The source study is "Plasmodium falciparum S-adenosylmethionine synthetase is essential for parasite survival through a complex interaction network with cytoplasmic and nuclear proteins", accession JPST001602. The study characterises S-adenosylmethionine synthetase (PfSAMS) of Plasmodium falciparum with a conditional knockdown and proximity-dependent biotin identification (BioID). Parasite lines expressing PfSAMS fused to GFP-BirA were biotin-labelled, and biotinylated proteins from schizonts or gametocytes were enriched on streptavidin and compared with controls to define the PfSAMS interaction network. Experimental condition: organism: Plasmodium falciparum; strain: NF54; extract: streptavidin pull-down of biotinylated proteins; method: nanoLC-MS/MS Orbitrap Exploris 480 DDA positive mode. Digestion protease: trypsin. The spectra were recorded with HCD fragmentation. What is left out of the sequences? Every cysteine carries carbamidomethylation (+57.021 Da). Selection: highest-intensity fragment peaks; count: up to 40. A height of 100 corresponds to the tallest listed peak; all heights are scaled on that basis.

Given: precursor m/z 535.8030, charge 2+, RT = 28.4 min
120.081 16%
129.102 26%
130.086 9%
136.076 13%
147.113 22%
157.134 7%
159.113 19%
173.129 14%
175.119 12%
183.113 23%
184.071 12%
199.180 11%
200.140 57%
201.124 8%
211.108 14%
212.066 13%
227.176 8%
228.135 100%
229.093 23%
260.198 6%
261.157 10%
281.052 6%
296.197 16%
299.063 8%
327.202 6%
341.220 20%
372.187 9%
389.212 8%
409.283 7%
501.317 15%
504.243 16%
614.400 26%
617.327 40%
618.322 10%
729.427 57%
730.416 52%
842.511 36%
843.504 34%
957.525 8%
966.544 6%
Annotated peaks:
175.119: y1 +R
501.317: y4 +NVI
614.400: y5 +L
729.427: y6 +D
842.511: y7 +L
229.093: b2 +NN
212.066: b2-NH3
327.202: LNV internal
Best match: NNLDLNVIR - 99%
Mods: none
Calculated monoisotopic mass: 1069.5880 Da
Share of listed intensity explained: 23%
Cleavages seen: 5 of 8
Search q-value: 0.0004